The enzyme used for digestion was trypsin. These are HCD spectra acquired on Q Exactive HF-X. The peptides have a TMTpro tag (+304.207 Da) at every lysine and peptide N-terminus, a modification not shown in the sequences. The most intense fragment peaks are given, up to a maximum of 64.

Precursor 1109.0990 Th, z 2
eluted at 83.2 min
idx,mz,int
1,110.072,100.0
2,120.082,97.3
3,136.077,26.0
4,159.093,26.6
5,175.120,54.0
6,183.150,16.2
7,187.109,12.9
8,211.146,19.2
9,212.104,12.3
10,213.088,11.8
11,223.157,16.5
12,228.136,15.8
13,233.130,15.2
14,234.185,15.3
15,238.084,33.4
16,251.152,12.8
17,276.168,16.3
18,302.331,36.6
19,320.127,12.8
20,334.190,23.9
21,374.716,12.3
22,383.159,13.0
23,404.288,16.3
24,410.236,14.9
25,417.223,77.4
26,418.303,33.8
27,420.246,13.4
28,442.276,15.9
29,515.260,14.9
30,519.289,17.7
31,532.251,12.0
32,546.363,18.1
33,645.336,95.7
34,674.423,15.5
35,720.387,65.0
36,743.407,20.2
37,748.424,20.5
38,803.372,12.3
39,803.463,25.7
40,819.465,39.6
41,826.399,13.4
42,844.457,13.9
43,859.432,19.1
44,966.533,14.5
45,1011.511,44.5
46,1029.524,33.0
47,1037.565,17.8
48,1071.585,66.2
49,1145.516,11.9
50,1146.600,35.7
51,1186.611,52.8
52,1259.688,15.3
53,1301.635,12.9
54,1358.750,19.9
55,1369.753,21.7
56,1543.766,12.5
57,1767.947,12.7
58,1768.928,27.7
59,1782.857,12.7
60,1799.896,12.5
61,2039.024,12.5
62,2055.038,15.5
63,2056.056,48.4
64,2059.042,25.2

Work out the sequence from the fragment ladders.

The uncharged mass of the precursor at m/z 1109.0990 (2+) is 2216.183 Da.

y-ion series, C-terminus onward, starting at 19.018 (water plus a proton):
y1 175.120: +156.102 = R
y3 417.223: +242.103 = tentatively N + Q, order unknown
y4 532.251: +115.028 = D
y5 645.336: +113.085 = L/I
y7 859.432: +214.096 = tentatively D + V, order unknown
y9 1071.585: +212.153 = tentatively L/I + V, order unknown
y10 1186.611: +115.026 = D
y11 1301.635: +115.024 = D
y13 1543.766: +242.131 = tentatively E + L/I, order unknown
y15 1799.896: +256.130 = a mass that would fit Q + Q
Gap from the last y ion to MH+: 417.29 = L/I with the terminal +304.21

b series, N-terminal end first, starting from the mass of a proton (1.007):
b1 418.303: +417.296 = L/I with the terminal +304.21
b2 546.363: +128.060 = Q
b3 674.423: +128.060 = Q
b4 803.463: +129.040 = E
b(n) 1146.600: +343.137 = a gap of unknown composition
b(n) 1259.688: +113.088 = L/I
b(n) 1358.750: +99.062 = V

b 803.463 plus y 1301.635 differs from the neutral mass plus two protons by 113.10 = L/I

These singly charged ions give only part of the sequence: LQQELDDLV[214.096]LD[242.103]R. Any L could be I.

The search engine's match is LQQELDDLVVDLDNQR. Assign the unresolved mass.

- VD: calculated 214.095, observed 214.096
- NQ: calculated 242.102, observed 242.103
Calculated mass 2216.161 Da; observed 2216.183 Da.

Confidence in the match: 0.99
Explained peaks: 175.12 = y_1; 417.22 = y_3; 418.30 = b_1; 532.25 = y_4; 546.36 = b_2; 645.34 = y_5; 674.42 = b_3; 803.46 = b_4; 859.43 = y_7; 1071.59 = y_9; 1146.60 = b_7; 1186.61 = y_10; 1259.69 = b_8; 1301.64 = y_11; 1358.75 = b_9; 1543.77 = y_13; 1782.86 = y_15-NH3; 1799.90 = y_15